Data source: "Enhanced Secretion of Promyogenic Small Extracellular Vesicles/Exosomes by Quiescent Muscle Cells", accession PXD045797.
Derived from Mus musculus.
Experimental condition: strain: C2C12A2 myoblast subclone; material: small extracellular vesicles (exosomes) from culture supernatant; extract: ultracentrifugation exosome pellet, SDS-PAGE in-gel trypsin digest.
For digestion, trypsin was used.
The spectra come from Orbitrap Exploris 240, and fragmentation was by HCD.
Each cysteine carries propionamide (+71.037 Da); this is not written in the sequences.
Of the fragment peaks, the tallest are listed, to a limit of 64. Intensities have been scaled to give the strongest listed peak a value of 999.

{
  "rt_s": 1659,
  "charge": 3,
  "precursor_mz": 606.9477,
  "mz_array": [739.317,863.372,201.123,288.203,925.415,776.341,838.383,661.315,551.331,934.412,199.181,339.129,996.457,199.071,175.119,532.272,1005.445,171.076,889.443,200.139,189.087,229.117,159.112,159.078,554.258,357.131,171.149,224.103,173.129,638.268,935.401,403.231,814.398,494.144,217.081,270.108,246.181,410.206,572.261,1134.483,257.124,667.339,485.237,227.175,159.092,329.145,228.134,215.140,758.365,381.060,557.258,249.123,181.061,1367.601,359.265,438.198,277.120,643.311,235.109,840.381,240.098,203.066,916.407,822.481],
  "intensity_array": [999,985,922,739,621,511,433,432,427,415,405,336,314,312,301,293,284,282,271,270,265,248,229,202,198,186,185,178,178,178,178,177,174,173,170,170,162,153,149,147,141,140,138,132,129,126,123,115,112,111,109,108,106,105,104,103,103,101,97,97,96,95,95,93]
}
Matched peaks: y1 +R at 175.119, y2 +L at 288.203, y3 +D at 403.231, y4 +E at 532.272, y5 +E at 661.315, y6 +D at 776.341, y7 +S at 863.372, y8 +A at 934.412, y9 +A at 1005.445, y10 +E at 1134.483, b2 +DL at 229.117, b4 +QQ at 485.237, b5 +S at 572.261, b7 +IE at 814.398, y5-H2O at 643.311, y8-H2O at 916.407, b5-H2O at 554.258, b6-H2O at 667.339, a2 at 201.123, AS internal at 159.078, SD internal at 203.066, QQ internal at 257.124
Peptide: DLQQSIEAASDEEDLR
P(correct): 99%
Next best: none
Chemical formula: C73H119N21O33
Share of listed intensity explained: 43%
Source protein: Protein kinase C and casein kinase II substrate protein 3 (Pacsin3, Q99JB8)
Residues: 267-282